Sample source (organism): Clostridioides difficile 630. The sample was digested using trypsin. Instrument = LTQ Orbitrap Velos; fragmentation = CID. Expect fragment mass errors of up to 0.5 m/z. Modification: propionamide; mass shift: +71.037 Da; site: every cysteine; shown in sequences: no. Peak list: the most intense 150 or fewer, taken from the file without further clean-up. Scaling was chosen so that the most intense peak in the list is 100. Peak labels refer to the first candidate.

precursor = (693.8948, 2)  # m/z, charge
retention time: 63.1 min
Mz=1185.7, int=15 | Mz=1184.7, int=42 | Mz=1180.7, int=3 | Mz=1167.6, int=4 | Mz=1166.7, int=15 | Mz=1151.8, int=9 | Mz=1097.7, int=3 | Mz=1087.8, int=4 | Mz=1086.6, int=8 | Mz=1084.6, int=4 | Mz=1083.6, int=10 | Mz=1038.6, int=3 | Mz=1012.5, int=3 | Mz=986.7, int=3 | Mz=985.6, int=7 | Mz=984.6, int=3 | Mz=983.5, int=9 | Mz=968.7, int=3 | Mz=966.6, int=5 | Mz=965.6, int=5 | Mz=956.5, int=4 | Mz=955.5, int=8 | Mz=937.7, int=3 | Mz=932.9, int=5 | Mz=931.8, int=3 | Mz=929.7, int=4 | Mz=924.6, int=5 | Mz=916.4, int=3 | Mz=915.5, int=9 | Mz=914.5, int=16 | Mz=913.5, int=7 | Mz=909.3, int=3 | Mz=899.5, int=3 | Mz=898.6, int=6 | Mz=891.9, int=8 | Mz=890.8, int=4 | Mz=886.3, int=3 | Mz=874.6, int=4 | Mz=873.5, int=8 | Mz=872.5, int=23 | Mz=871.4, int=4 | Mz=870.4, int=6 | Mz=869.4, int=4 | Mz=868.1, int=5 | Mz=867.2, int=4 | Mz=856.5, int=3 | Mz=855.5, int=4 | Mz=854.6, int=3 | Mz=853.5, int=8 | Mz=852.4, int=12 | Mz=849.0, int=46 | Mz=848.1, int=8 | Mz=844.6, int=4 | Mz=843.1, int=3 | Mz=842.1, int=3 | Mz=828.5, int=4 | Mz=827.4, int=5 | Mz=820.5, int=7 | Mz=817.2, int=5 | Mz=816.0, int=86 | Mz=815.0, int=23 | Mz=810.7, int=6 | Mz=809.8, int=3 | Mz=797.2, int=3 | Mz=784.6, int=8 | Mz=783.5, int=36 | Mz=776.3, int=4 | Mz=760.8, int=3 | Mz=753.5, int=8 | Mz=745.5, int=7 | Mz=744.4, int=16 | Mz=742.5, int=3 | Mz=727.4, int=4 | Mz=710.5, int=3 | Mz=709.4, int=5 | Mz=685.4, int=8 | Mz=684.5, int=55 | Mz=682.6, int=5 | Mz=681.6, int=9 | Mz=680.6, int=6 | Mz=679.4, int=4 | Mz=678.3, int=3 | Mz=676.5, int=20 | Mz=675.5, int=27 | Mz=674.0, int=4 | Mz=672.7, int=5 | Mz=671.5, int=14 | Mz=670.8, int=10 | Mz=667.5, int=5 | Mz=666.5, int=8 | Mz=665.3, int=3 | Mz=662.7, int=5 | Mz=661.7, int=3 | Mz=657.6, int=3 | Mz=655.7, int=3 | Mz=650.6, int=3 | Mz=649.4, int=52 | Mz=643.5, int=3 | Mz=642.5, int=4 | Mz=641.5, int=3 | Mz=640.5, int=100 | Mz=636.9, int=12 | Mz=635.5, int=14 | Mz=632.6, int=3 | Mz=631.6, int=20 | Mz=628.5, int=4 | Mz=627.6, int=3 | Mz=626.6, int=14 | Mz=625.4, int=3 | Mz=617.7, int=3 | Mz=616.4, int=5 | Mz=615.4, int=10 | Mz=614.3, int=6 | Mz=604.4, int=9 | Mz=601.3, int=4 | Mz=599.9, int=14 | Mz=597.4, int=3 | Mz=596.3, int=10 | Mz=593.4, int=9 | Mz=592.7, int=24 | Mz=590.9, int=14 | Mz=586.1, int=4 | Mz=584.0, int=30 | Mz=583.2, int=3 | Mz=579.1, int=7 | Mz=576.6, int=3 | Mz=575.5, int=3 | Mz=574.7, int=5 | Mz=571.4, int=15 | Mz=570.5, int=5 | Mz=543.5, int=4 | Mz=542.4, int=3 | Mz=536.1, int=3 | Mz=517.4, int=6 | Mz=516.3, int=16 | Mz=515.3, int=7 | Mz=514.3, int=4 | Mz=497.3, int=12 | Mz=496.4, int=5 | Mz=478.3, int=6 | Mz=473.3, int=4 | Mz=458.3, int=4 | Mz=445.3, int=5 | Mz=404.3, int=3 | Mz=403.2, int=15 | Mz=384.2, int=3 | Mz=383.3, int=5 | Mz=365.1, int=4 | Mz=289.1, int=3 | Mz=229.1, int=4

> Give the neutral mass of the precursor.
1385.775 Da, obtained as 2 × (m/z − 1.00728).

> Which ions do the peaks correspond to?
604.4: y6
458.3: b4
571.4: b5 +L
684.5: b6 +L
783.5: b7 +V
898.6: b8 +D
1012.5: b9 +N
1083.6: b10 +A
1184.7: b11 +T
649.4: b12 2+ +I
666.5: b6-H2O
1166.7: b11-H2O
685.4: b6 isotope
784.6: b7 isotope
899.5: b8 isotope
1084.6: b10 isotope
1185.7: b11 isotope

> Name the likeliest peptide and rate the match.
KTIDLLVDNATIA - almost certain, 99%

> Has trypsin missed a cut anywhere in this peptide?
After K1; 1 in total.